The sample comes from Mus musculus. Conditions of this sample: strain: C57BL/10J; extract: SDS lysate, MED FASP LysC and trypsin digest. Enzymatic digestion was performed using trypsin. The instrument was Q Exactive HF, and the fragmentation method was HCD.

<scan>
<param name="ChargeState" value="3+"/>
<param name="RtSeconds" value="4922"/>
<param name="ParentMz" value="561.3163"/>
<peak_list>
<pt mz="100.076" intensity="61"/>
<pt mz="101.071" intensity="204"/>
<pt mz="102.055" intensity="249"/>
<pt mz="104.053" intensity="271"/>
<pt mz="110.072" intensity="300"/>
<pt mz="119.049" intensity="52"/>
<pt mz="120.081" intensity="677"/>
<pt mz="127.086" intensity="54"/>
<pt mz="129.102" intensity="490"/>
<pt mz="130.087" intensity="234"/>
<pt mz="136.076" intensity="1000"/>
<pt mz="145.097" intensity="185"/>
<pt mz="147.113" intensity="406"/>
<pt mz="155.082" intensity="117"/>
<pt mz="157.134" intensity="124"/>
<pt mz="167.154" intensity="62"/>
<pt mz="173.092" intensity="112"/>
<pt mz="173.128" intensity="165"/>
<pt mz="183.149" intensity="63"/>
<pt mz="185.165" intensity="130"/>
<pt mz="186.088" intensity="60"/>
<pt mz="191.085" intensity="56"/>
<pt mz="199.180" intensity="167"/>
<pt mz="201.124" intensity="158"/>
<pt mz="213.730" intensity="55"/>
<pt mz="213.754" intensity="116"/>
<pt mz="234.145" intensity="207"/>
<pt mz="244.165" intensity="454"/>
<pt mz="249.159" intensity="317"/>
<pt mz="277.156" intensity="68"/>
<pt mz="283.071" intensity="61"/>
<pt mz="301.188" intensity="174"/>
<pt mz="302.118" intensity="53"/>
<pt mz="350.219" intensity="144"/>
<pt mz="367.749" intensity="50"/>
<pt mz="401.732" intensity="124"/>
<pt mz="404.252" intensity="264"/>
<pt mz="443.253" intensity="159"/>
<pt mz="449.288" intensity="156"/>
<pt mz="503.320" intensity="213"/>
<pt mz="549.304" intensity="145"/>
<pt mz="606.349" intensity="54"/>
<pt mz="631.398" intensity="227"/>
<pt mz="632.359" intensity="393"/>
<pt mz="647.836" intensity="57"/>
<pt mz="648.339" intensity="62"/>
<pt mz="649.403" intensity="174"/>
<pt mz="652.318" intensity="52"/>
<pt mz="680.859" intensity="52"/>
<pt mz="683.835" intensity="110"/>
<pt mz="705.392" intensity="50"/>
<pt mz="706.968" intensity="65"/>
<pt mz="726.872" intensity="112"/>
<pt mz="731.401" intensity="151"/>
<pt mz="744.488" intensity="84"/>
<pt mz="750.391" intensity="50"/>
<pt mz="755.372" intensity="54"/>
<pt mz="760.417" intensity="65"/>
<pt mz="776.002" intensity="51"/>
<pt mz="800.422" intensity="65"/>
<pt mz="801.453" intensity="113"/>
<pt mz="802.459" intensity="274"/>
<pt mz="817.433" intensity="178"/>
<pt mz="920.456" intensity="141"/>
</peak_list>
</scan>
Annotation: 101.071 [imm Q], 102.055 [imm E], 110.072 [imm H], 129.102 [y1-H2O], 130.087 [y1-NH3], 147.113 [y1], 185.165 [a2], 234.145 [y2], 350.219 [b3], 404.252 [y4], 449.288 [b4], 503.320 [y5], 631.398 [b6-H2O], 632.359 [y6], 649.403 [b6], 726.872 [y14-NH3++], 744.488 [b7-H2O], 760.417 [y7], 800.422 [y8-NH3], 817.433 [y8], 920.456 [y9]
Candidate: LVHVLSLCGQEVGLSK (prob. 0.99)
Molecular formula: C74H128N20O22S
Monoisotopic mass: 1680.9233 Da
Error: +2.3 ppm
Protein: Protein furry homolog (Fry, E9Q8I9)
Organism: Mus musculus
Precursor neutral mass: 1680.927 Da
Order not fixed by the main ion series: L1-H3, L5-S6, G13-L14